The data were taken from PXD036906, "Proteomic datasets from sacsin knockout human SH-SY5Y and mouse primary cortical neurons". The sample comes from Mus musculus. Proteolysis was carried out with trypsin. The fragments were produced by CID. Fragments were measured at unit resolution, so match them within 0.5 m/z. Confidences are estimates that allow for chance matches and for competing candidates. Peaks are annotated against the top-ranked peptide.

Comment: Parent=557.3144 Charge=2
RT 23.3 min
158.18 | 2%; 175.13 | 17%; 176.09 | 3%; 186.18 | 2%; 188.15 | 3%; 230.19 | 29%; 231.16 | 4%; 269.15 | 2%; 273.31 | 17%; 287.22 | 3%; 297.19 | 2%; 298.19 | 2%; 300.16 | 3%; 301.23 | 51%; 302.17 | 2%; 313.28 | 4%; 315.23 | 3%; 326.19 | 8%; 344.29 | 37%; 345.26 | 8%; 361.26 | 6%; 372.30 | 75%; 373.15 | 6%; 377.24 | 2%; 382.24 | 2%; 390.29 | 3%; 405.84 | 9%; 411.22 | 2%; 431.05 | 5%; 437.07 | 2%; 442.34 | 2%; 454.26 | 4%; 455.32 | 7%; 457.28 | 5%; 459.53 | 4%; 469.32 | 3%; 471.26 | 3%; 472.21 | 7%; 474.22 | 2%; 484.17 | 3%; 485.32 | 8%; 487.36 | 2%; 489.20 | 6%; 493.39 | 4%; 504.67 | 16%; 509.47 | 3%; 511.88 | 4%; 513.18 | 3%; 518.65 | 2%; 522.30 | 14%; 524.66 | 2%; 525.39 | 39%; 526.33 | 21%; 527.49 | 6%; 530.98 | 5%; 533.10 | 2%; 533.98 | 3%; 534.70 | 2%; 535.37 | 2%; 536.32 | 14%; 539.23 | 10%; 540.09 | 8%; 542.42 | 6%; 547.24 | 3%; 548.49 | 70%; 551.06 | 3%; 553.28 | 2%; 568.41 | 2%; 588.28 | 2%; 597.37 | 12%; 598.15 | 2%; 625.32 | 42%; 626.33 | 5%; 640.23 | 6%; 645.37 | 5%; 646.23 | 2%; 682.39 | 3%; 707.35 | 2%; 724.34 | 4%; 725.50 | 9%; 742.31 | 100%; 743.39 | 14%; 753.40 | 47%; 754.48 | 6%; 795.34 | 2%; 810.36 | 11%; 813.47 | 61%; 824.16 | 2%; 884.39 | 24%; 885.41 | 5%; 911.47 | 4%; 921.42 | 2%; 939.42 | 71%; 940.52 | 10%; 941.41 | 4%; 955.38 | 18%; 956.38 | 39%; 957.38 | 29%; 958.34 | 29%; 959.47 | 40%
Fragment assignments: 175.13 is y1 | 361.26 is y3 | 489.20 is y4 | 645.37 is y6 | 742.31 is y7 | 813.47 is y8 | 301.23 is b1 | 372.30 is b2 | 469.32 is b3 | 526.33 is b4 | 625.32 is b5 | 753.40 is b6 | 810.36 is b7 | 939.42 is b8 | 287.22 is y2-NH3 | 471.26 is y4-H2O | 472.21 is y4-NH3 | 724.34 is y7-H2O | 273.31 is a1 | 344.29 is a2 | 597.37 is a5 | 548.49 is parent-H2O++ | 373.15 is b2 isotope | 527.49 is b4 isotope | 626.33 is b5 isotope | 646.23 is y6 isotope | 743.39 is y7 isotope | 754.48 is b6 isotope | 940.52 is b8 isotope
Call: (tmt)-AAPGVQGER
Estimated confidence: confident
Alternatives: none found
Modifications: a TMT 6/10/11-plex tag on the N-terminus | Elemental formula: C44[13C]4H81N14[15N]O15 | Monoisotopic mass: 1112.6141 Da | Error: +0.1 ppm | Backbone bonds with an ion: 8 of 8 | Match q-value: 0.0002 | Taxon: Mus musculus